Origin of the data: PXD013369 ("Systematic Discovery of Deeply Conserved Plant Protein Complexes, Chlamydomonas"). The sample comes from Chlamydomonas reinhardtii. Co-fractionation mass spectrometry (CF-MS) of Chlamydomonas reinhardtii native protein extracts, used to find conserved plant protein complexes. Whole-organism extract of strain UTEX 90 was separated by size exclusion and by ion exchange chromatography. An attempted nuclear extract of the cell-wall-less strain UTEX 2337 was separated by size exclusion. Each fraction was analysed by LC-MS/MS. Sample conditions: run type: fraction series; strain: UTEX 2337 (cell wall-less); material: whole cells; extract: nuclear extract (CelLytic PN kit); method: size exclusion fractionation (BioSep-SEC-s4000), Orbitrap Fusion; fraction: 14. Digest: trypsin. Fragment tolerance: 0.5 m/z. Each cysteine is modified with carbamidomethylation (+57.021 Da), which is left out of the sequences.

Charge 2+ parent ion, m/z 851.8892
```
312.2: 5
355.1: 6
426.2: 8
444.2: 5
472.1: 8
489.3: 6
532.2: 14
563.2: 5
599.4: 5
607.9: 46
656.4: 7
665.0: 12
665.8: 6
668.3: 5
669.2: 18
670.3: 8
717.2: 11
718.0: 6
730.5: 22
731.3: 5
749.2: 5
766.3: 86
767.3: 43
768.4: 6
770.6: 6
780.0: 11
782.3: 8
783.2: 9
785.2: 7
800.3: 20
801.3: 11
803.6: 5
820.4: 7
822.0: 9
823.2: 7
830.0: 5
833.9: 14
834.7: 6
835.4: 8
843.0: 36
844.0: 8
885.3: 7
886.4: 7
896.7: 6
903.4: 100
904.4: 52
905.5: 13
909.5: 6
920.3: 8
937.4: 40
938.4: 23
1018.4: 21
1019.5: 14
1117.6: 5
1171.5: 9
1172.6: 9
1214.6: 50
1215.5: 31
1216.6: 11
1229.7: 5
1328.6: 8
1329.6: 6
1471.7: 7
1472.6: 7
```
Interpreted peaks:
ion	m/z
y6	532.2
y7 +H	669.2
y8 +P	766.3
y9 +H	903.4
y10 +D	1018.4
y12 +PV	1214.6
y12++	607.9
y13 +N	1328.6
y13++	665.0
y14++ +M	730.5
y15++ +V	780.0
b5	489.3
b8 +PVD	800.3
b9 +H	937.4
b11 +PH	1171.5
b15	1471.7
y8-NH3	749.2
y9-H2O	885.3
y9-NH3	886.4
b5-NH3	472.1
b7-NH3	668.3
b8-H2O	782.3
b8-NH3	783.2
b9-NH3	920.3
a9	909.5
precursor-H2O++	843.0
y7 M+1	670.3
y8 M+1	767.3
b8 M+1	801.3
y9 M+1	904.4
b9 M+1	938.4
y10 M+1	1019.5
y12 M+1	1215.5
y13 M+1	1329.6
b15 M+1	1472.6
Interpretation: GSVMNPVDHPHGGGEGR [99%]
Calculated monoisotopic mass: 1701.7642 Da
Explained intensity: 79%
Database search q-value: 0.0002
Protein's organism: Chlamydomonas reinhardtii
Order not fixed by the main ion series: G1-S2, P6-V7, G12-E15, G16-R17